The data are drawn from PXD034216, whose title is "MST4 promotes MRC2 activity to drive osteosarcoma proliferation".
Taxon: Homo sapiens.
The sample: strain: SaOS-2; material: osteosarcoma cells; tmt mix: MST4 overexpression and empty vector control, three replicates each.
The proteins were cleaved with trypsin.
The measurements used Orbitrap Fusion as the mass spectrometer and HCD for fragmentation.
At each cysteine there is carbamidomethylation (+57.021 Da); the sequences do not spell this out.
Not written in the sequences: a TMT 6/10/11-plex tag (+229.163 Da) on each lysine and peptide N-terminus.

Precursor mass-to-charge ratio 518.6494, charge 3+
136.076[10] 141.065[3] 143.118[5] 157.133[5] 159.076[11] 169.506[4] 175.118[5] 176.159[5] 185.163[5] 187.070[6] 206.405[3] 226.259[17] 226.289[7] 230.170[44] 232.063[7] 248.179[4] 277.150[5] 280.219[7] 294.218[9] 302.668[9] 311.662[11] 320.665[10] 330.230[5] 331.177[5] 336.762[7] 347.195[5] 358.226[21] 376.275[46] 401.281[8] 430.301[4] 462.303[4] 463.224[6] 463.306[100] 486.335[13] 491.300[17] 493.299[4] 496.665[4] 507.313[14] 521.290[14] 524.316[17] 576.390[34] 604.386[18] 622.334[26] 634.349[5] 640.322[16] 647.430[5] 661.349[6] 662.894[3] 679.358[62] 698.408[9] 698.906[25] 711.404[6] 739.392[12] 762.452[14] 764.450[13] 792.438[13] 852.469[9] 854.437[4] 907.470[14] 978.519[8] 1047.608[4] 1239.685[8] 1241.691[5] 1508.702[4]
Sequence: KLTMDMK, probability 98%
Modified residues: only the fixed ones | Molecular formula: C60[13C]12H127N12[15N]3O17S2 | Share of listed intensity explained: 22% | Bond coverage: 6 of 6 | From protein: Macoilin (MACO1, Q8N5G2) | Protein positions: 519-525 | Species: Homo sapiens | Observed mass: 1552.926 Da | Residues whose order the peaks leave open: none
Matched peaks:
136.076[10](unassigned) 141.065[3](unassigned) 143.118[5](unassigned) 157.133[5](unassigned) 159.076[11](unassigned) 169.506[4](unassigned) 175.118[5](unassigned) 176.159[5](unassigned) 185.163[5](unassigned) 187.070[6](unassigned) 206.405[3](unassigned) 226.259[17](unassigned) 226.289[7](unassigned) 230.170[44](cleaved tag) 232.063[7](unassigned) 248.179[4](unassigned) 277.150[5](unassigned) 280.219[7](unassigned) 294.218[9](b1++) 302.668[9](y3-H2O++) 311.662[11](unassigned) 320.665[10](unassigned) 330.230[5](unassigned) 331.177[5](unassigned) 336.762[7](unassigned) 347.195[5](unassigned) 358.226[21](unassigned) 376.275[46](y1) 401.281[8](b3++) 430.301[4](unassigned) 462.303[4](unassigned) 463.224[6](unassigned) 463.306[100](unassigned) 486.335[13](unassigned) 491.300[17](unassigned) 493.299[4](unassigned) 496.665[4](unassigned) 507.313[14](y2) 521.290[14](unassigned) 524.316[17](b5++) 576.390[34](unassigned) 604.386[18](unassigned) 622.334[26](y3) 634.349[5](unassigned) 640.322[16](unassigned) 647.430[5](unassigned) 661.349[6](unassigned) 662.894[3](unassigned) 679.358[62](unassigned) 698.408[9](unassigned) 698.906[25](unassigned) 711.404[6](unassigned) 739.392[12](unassigned) 762.452[14](unassigned) 764.450[13](unassigned) 792.438[13](unassigned) 852.469[9](unassigned) 854.437[4](y5) 907.470[14](unassigned) 978.519[8](unassigned) 1047.608[4](b5) 1239.685[8](unassigned) 1241.691[5](unassigned) 1508.702[4](unassigned)